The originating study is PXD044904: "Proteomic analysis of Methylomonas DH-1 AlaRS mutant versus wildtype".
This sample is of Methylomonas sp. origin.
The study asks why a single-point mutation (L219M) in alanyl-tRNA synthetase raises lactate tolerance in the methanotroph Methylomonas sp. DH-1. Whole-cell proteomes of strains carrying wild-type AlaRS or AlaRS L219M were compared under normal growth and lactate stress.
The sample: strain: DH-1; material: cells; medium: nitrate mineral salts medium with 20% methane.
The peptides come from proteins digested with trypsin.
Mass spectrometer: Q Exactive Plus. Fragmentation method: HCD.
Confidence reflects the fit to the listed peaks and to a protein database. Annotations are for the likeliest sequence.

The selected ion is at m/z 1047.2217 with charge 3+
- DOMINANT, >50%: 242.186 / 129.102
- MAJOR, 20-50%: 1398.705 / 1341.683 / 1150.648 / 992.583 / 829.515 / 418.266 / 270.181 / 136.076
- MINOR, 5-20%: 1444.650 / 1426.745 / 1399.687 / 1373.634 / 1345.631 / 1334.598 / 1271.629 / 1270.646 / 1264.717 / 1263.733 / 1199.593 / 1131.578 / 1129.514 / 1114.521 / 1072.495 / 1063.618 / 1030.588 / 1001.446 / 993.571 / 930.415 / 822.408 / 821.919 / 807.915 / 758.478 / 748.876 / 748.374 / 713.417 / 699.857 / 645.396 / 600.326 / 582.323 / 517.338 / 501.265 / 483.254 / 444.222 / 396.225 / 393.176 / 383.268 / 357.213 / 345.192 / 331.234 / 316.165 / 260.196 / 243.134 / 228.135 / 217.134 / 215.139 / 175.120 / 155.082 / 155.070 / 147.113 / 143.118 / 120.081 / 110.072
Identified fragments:
110.072 → Imm-H
120.081 → Imm-F
129.102 → a_1+
136.076 → Imm-Y
147.113 → y_1+
155.082 → internal GP
228.135 → internal QV
242.186 → a_2+
260.196 → y_2+
270.181 → b_2+
316.165 → internal PFA
331.234 → y_3+
357.213 → b_3+
393.176 → internal SAYA
396.225 → b_4-H2O+
418.266 → y_4+
483.254 → b_5-H2O+
501.265 → b_5+
517.338 → y_5+
582.323 → b_6-H2O+
645.396 → y_6+
699.857 → b_14++
713.417 → b_7+
748.374 → b_15++
748.876 → b_15++ iso1
758.478 → y_7+
821.919 → b_16++
829.515 → y_8+
992.583 → y_9+
1063.618 → y_10+
1150.648 → y_11+
1199.593 → b_11+
1263.733 → y_12+
1270.646 → b_12+
1341.683 → b_13+
1398.705 → b_14+
1426.745 → y_28-H2O++
Peptide call: [Carbamidomethyl]-VISGSVLYGHEAAGPFAYLSAYALQVSALK 0.70
Observed mass: 3138.643 Da